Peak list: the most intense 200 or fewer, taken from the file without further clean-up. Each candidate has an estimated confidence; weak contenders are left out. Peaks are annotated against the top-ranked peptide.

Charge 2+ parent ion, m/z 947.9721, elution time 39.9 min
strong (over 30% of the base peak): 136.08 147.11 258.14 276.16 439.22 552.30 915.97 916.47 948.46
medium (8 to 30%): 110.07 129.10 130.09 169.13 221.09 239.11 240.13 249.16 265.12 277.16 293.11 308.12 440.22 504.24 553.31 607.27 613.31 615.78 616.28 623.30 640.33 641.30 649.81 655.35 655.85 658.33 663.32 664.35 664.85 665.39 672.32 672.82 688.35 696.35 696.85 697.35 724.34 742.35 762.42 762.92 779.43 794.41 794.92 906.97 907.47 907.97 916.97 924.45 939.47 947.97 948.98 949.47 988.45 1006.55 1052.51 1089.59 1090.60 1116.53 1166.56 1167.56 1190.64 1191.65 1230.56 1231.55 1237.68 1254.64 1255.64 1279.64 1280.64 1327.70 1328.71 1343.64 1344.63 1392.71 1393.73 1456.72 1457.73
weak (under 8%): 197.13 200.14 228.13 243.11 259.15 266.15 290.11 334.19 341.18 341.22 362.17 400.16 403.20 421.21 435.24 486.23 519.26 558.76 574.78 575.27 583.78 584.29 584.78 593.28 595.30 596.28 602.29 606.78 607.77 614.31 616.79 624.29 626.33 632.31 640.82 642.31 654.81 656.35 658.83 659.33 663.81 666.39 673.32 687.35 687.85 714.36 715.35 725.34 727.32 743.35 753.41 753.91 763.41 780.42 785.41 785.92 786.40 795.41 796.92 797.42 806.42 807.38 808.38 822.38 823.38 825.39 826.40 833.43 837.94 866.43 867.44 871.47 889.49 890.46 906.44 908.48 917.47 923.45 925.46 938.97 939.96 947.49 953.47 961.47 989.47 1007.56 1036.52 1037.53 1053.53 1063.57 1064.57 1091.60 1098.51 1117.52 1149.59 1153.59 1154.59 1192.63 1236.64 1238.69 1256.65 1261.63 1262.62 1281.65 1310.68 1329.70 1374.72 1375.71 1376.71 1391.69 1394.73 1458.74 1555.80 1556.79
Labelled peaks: 110.07 imm. H, 129.10 y1-H2O, 130.09 y1-NH3, 136.08 imm. Y, 147.11 y1, 169.13 PV-CO internal, 197.13 PV internal, 200.14 VQ-CO internal, 221.09 b2, 228.13 VQ internal, 239.11 HT internal, 243.11 QN internal, 249.16 IY-CO internal, 258.14 y2-H2O, 259.15 y2-H2O isotope, 265.12 YE-CO internal, 276.16 y2, 277.16 IY internal, 290.11 b3-H2O, 293.11 YE internal, 308.12 b3, 334.19 PVH internal, 341.18 GSPV internal, 341.22 NII internal, 421.21 y3-H2O, 435.24 PVHT internal, 439.22 y3, 440.22 y3 isotope, 486.23 b5-H2O, 504.24 b5, 552.30 y4, 553.31 y4 isotope, 558.76 b10++, 606.78 b11-H2O++, 607.27 b11-NH3++, 607.77 b11-NH3++ isotope, 613.31 a6, 614.31 a6 isotope, 615.78 b11++, 616.28 b11++ isotope, 616.79 b11++ 2nd isotope, 623.30 b6-H2O, 641.30 b6, 642.31 b6 isotope, 663.32 b12-H2O++, 663.81 b12-NH3++, 665.39 y5, 672.32 b12++, 672.82 b12++ isotope, 673.32 b12++ 2nd isotope, 687.35 y11-H2O++, 687.85 y11-NH3++, 688.35 y11-NH3++ isotope, 696.35 y11++, 696.85 y11++ isotope, 697.35 y11++ 2nd isotope, 714.36 a7, 724.34 b7-H2O, 725.34 b7-H2O isotope, 742.35 b7, 743.35 b7 isotope, 762.42 y6-NH3, 763.41 y6-NH3 isotope, 779.43 y6, 785.41 y13-H2O++, 794.41 y13++, 794.92 y13++ isotope, 825.39 b8-CH4SO, 837.94 y14++, 866.43 y15++, 889.49 y7-H2O, 890.46 y7-NH3, 907.47 y7, 908.48 y7 isotope, 915.97 p-CH4SO++, 916.47 p-CH4SO++ isotope, 916.97 p-CH4SO++ 2nd isotope, 917.47 p-CH4SO++ 3rd isotope, 924.45 b9-CH4SO, 925.46 b9-CH4SO isotope, 938.97 p-H2O++, 939.47 p-NH3++, 947.97 p++, 988.45 b9, 1006.55 y8, 1007.56 y8 isotope, 1052.51 b10-CH4SO, 1089.59 y9-CH4SO, 1090.60 y9-CH4SO isotope, 1091.60 y9-CH4SO 2nd isotope, 1098.51 b10-H2O, 1116.53 b10, 1153.59 y9, 1154.59 y9 isotope, 1166.56 b11-CH4SO, 1167.56 b11-CH4SO isotope, 1190.64 y10-CH4SO, 1191.65 y10-CH4SO isotope, 1230.56 b11, 1236.64 y10-H2O, 1254.64 y10, 1255.64 y10 isotope, 1256.65 y10 2nd isotope, 1279.64 b12-CH4SO, 1280.64 b12-CH4SO isotope, 1281.65 b12-CH4SO 2nd isotope, 1327.70 y11-CH4SO, 1328.71 y11-CH4SO isotope, 1343.64 b12, 1391.69 y11, 1456.72 b13, 1457.73 b13 isotope, 1555.80 b14-CH4SO
Matches: {"YGSPVHTM[+15.9949]VQNIIYEK": "99%"}
Precursor mass error: +0.1 ppm | Intensity explained: 70% | Bonds covered: 14 of 15 | Species: Homo sapiens | Measured neutral mass: 1893.930 Da

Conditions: Source species: Homo sapiens. The peptides come from proteins digested with trypsin. The fragmentation method was HCD.